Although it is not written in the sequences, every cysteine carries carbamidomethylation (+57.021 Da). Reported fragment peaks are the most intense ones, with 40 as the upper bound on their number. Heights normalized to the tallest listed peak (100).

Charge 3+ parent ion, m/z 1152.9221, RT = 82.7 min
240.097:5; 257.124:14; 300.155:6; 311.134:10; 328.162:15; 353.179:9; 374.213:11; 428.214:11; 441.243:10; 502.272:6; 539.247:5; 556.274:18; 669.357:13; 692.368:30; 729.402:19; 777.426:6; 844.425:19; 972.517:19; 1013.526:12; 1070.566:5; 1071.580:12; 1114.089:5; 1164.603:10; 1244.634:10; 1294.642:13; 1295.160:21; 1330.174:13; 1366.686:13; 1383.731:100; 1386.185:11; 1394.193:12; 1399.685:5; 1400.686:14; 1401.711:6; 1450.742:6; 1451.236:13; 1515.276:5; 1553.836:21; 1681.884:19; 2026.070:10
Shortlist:
1. DIAQQLQATCTSLGSSIQGLPTNVKDQVQQAR isolated at M+1 - very likely, 90%
Bond coverage: 16 of 31; Neutral mass: 3455.744 Da (M+1 peak); Stretches of unproven order: D1-A3, T9-L13, G14-I17, G19-L20, P21-N23, Q27-V28, Q30-R32
Assigned peaks: 1383.731 y12 | 692.368 y12++ | 1553.836 y14 | 729.402 y6 | 844.425 y7 | 1681.884 y15 | 972.517 y8 | 556.274 b5 | 328.162 internal-AQQ | 257.124 internal-QQ | 1294.642 y24++ | 1366.686 y12-NH3 | 1330.174 y25++ | 669.357 b6 | 1451.236 y27++ 13C | 1071.580 y9 | 1394.193 y26++ | 1013.526 y19++ | 374.213 y3 | 428.214 b4 | 2026.070 y19 | 441.243 internal-IAQQ | 300.155 b3 | 502.272 y4 | 777.426 y14++ | 1450.742 y27++ | 539.247 b5-NH3

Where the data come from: The material is from Homo sapiens. Recorded for this sample: clinical group: rheumatoid arthritis; material: CD56+ NK cells; method: LC-MS/MS Q Exactive. Digestion: trypsin. Fragmented by HCD.